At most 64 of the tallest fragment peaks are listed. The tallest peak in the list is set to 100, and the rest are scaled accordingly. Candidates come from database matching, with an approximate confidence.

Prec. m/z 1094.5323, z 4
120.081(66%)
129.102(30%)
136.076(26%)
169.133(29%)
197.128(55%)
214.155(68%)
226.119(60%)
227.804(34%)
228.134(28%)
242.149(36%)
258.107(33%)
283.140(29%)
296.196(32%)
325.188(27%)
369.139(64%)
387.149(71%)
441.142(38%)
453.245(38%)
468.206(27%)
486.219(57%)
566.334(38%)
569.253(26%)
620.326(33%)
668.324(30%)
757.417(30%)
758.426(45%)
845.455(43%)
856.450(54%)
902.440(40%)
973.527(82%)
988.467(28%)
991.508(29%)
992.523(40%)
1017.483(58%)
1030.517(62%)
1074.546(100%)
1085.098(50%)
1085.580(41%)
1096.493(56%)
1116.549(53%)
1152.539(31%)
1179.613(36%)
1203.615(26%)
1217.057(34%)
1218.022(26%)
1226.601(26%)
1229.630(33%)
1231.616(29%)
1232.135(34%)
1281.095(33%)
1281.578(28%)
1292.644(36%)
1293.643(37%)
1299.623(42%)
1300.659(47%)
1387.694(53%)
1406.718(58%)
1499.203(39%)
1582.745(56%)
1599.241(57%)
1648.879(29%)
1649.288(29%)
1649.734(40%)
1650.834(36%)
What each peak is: y7 (902.44), y8 +D (1017.48), y9 +V (1116.55), y10 +L (1229.63), y11 +A (1300.66), y12 +S (1387.69), b20^2+ (1152.54), b21^2+ +E (1217.06), b22^2+ +Q (1281.10), immonium F (120.08), immonium Y (136.08)
Assignment: FEESKEVAETSMHNLLETDIEQVSQLSALVDAQLDYHR
P(correct): 60%
Next best: anything else - 40%
Looks chimeric with: EEQVISLGPQVAEGENVFGVC(cam)HIFASFNDTFVHVTDLSGK, 4+, precursor 1095.04. Ions: b3 (387.15), b4 (486.22), y6 (620.33), y8 (856.45)

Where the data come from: Sample species: Mus musculus. Protease used: trypsin. Instrument: Orbitrap Exploris 480; fragmentation: HCD.